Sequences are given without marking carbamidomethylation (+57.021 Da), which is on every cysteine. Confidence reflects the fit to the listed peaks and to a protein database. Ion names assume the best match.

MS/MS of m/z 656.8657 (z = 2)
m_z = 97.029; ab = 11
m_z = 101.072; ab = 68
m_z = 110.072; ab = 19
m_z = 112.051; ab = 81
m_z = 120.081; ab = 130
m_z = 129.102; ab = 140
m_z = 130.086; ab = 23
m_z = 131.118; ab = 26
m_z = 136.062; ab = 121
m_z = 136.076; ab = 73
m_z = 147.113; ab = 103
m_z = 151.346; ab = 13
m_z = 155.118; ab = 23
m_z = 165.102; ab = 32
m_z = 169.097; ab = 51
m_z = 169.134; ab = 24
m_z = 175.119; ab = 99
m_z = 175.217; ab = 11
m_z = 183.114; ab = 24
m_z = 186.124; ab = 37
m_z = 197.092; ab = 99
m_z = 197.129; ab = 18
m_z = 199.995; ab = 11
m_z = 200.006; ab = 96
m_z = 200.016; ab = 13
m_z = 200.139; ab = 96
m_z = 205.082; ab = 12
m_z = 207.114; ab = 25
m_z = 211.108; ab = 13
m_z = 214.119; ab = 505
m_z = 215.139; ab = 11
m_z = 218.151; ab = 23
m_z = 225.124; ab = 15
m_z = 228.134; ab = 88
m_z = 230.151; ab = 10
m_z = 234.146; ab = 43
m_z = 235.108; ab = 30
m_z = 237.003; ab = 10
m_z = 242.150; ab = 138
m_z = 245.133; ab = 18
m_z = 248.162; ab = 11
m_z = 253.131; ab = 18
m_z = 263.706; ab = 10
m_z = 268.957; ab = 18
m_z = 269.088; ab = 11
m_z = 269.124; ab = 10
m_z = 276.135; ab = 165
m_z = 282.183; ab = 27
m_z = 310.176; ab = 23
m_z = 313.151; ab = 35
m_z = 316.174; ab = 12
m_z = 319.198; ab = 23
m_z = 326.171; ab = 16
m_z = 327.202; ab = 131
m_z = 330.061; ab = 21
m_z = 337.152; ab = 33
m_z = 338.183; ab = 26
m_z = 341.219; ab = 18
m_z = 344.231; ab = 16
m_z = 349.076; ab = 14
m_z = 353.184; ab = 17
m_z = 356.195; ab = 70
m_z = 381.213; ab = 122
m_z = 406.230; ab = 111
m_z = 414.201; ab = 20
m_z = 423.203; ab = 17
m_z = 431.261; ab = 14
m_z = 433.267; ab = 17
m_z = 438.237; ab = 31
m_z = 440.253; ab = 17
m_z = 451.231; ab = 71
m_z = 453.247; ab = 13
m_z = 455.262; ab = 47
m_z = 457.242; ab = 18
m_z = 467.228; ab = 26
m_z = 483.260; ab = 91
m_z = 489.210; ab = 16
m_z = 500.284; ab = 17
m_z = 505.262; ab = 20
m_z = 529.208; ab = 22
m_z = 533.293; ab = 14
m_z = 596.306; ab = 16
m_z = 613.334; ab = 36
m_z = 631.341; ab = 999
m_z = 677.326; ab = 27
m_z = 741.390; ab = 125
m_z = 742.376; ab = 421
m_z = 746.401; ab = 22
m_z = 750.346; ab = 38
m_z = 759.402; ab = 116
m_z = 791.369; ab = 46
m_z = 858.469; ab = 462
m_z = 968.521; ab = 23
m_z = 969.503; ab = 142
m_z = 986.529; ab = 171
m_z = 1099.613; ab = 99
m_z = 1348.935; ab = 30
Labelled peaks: y6 (631.341), b2 (214.119), y8 (858.469), y7-17 (742.376), y9 (986.529), y9-17 (969.503), y1-18 (129.102), int. LQ (242.150), b3 (327.202), y7-18 (741.390), y7 (759.402), y4 (406.230), y1 (147.113), b2-17 (197.092), y10 (1099.613), y2-18 (200.139), int. NL (228.134), int. NLQ (356.195), Q immonium (101.072), b4 (455.262), a2 (186.124), y6-18 (613.334), int. PQS (313.151), b4-17 (438.237), y3 (319.198), b3-17 (310.176), y2 (218.151), y9-18 (968.521), y1-17 (130.086), int. PQST (414.201), int. LQV (341.219), int. QVQP (453.247), y6^2 (316.174)
Suggested sequence: VNLQVQPQSTAK
Posterior probability: 99%
Modified residues: none
Elemental formula: C56H97N17O19
Error: +1.7 ppm
Bonds covered: 9 of 11

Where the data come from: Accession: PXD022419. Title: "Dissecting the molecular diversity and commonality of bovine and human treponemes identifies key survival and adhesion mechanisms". Sample conditions: organism: Treponema phagedenis; material: cell pellet. Digested with trypsin. Acquisition instrument: Q Exactive.